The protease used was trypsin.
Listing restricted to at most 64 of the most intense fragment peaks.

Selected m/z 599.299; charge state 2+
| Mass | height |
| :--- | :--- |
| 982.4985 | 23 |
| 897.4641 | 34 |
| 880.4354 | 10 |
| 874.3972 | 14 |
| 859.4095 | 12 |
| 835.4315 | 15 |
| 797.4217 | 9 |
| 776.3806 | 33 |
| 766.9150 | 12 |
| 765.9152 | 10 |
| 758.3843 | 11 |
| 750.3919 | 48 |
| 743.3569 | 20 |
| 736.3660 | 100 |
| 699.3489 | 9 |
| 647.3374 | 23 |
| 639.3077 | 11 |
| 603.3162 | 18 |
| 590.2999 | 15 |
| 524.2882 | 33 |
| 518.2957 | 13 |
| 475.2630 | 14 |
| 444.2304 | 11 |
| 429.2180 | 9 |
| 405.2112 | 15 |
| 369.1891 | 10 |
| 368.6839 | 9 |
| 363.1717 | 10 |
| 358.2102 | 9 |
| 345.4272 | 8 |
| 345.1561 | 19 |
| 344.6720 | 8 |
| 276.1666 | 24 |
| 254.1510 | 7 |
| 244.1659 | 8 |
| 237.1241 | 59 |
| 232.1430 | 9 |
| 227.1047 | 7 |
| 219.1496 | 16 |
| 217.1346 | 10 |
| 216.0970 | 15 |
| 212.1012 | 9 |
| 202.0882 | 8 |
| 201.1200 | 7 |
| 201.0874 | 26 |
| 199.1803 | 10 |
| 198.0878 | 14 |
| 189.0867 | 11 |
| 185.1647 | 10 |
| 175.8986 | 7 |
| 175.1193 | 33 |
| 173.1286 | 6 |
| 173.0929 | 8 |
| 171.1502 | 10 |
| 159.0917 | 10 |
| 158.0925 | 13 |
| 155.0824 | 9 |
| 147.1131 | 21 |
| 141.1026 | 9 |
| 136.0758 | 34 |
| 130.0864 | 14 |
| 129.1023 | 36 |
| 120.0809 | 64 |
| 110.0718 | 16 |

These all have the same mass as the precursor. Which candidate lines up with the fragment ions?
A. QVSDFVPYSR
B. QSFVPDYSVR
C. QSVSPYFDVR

The answer is QSFVPDYSVR, option B. The counts of b and y ions that match are 1 for A, 9 for B and 4 for C.

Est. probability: 0.99
Matched peaks: y6+ = 736.3660, imm. F = 120.0809, imm. Y = 136.0758, y1+ = 175.1193, y4+ = 524.2882, y8+ = 982.4985, b3-H2O+ = 345.1561, precursor-H2O++ = 590.2999, y7+ = 835.4315, b2+ = 216.0970, b2-H2O+ = 198.0878, y1-NH3+ = 158.0925, y5+ = 639.3077, b4-H2O+ = 444.2304, b3+ = 363.1717, y6++ = 368.6839
Likely co-fragmented peptide: KQELEDMM(ox)QELETR, 3+, precursor 599.28. Ions: y2+ = 276.1666, y3+ = 405.2112, y4+ = 518.2957, y5+ = 647.3374, b6+ = 743.3569, b7+ = 874.3972